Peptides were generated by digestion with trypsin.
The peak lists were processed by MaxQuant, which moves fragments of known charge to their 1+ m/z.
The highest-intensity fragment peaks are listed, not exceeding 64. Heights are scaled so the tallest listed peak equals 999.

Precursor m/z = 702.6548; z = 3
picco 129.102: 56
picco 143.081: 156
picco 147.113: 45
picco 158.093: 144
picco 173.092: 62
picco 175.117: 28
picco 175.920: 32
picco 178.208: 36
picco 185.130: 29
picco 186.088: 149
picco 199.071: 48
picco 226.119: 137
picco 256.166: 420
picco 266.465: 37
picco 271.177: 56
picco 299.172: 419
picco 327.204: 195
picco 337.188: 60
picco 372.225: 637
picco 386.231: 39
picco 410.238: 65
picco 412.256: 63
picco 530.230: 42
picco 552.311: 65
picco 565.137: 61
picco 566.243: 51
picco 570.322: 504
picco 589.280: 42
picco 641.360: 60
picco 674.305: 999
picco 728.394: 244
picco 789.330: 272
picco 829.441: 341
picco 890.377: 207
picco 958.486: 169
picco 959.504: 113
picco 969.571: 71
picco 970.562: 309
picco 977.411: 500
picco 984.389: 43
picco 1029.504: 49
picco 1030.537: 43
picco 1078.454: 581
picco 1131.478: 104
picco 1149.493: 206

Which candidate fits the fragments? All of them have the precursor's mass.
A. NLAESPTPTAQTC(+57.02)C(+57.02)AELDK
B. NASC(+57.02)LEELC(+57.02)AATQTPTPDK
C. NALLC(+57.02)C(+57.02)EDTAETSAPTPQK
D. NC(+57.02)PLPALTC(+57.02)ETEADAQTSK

(C)

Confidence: 99%
Peak annotations: 147.113 y(1)+, 372.225 y(3)+, 570.322 y(5)+, 641.360 y(6)+, 728.394 y(7)+, 829.441 y(8)+, 958.486 y(9)+, 186.088 b(2)+, 299.172 b(3)+, 412.256 b(4)+, 129.102 y(1)-H2O+, 552.311 y(5)-H2O+, 158.093 a(2)+, 271.177 a(3)+, 565.137 internal-C(+57.02)C(+57.02)ED